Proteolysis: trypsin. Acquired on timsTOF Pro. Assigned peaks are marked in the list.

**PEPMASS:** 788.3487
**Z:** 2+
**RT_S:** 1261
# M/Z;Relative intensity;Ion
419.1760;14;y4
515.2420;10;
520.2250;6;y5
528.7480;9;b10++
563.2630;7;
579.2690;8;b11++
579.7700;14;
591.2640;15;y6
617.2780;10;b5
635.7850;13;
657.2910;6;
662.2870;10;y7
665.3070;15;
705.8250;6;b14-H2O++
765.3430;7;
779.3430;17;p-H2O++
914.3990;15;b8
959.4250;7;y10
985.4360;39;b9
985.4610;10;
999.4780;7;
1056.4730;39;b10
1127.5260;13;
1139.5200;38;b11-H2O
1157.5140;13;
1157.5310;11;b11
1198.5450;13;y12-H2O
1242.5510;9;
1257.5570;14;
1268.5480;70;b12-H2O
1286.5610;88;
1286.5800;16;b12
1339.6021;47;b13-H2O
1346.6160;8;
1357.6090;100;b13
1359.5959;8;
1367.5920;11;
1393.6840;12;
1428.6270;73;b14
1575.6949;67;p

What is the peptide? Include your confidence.
TEEEKPEAAATEAAE - very high

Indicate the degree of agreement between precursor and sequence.
Compared with the calculated m/z (788.3547), the error amounts to -7.6 ppm.

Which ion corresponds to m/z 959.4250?
It is y10 at m/z 959.4250: the last 10 residues (PEAAATEAAE), charge 1+.

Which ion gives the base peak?
You are looking at b13 at m/z 1357.6090, which corresponds to the first 13 residues (TEEEKPEAAATEA), charge 1+.